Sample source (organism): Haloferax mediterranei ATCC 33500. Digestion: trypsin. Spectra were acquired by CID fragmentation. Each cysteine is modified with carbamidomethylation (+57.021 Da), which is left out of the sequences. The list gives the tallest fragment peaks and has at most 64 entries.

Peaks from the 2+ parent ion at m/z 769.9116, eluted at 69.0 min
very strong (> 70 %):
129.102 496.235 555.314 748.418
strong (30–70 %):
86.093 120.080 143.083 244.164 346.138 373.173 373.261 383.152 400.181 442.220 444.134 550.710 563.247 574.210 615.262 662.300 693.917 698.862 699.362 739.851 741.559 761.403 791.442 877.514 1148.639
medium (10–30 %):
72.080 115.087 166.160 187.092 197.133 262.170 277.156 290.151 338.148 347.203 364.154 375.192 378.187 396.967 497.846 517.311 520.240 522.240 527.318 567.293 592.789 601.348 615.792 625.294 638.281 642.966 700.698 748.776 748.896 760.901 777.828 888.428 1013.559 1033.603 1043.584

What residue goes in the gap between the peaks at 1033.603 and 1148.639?
The difference is 115.036, which corresponds to aspartate (D), residue mass 115.027.

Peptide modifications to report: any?
Yep: carbamylation on the N-terminus.

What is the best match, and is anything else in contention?
(carb)-VFTDGVYITQKPK (highly likely, 90%)

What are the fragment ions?
129.102 y1-H2O
143.083 b1
120.080 immonium F
563.247 b5
244.164 y2
86.093 immonium L/I
761.403 p-NH3^2
877.514 y7
1148.639 y10
373.173 int. TDGV
1033.603 y9
72.080 immonium V
517.311 y9^2
290.151 b2
760.901 p-H2O^2
115.087 a1

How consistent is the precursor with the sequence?
The computed m/z is 769.9143; the error is therefore -3.5 ppm.

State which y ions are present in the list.
y2, y7, y9 and y10.